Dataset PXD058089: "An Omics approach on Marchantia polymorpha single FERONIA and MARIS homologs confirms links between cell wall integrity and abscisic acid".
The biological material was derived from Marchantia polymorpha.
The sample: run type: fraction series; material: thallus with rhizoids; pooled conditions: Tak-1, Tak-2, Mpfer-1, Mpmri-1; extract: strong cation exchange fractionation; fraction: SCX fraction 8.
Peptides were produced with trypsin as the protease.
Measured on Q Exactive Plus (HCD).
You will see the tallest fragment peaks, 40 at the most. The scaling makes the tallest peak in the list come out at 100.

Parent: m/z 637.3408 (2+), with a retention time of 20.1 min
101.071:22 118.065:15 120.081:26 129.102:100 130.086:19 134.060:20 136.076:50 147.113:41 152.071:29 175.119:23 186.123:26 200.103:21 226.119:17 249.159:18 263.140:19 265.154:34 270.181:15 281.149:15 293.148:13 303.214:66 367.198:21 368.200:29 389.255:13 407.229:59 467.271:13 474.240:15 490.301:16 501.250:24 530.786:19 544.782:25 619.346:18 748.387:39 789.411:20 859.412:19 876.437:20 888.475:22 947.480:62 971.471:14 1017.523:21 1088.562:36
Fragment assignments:
- y1 +R, 175.119
- y2 +K, 303.214
- y6, 789.411
- y7 +V, 888.475
- y8 +E, 1017.523
- y9 +A, 1088.562
- y9 2+, 544.782
- b2 +GK, 186.123
- b9, 971.471
Proposed peptides:
1) GKAEVEELDKR 99%
Elemental formula: C53H92N16O20; Calculated monoisotopic mass: 1272.6674 Da; Matched intensity: 23%; Cleavages seen: 6 of 10; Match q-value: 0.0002; Protein: DNA gyrase subunit A, chloroplastic/mitochondrial (AXG93_3218s1270, A0A176WHT3); Residues: 381-391; Protein's organism: Marchantia polymorpha